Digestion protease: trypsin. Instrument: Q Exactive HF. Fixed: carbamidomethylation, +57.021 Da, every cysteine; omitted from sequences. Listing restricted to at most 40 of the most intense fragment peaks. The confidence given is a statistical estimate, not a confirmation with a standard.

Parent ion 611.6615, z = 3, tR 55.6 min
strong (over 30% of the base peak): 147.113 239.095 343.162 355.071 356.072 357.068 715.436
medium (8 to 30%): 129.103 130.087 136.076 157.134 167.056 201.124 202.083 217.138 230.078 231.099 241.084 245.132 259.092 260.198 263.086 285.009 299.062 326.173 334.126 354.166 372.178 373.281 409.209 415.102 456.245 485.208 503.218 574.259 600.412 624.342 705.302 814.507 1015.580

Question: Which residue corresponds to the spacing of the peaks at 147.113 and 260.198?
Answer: The observed gap, 113.085, agrees with the residue mass of leucine or isoleucine (L/I), 113.084.

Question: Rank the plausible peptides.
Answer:
#1 EEIMMALSNVDNILIK (prob. 99%)

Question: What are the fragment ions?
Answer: 129.103 -> y1-H2O, 130.087 -> y1-NH3, 147.113 -> y1, 231.099 -> a2, 241.084 -> b2-H2O, 259.092 -> b2, 260.198 -> y2, 334.126 -> int. MMA, 343.162 -> int. DNI, 354.166 -> b3-H2O, 372.178 -> b3, 373.281 -> y3, 456.245 -> int. DNIL, 485.208 -> b4-H2O, 503.218 -> b4, 600.412 -> y5, 705.302 -> b6, 715.436 -> y6, 814.507 -> y7, 1015.580 -> y9

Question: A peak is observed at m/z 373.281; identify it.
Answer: Ion y3 is the peak at m/z 373.281: the last 3 residues (LIK), charge 1+.

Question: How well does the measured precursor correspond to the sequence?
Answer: A theoretical m/z of 611.6547 puts the error at +11.1 ppm.

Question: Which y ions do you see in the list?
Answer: y1, y2, y3, y5, y6, y7 and y9.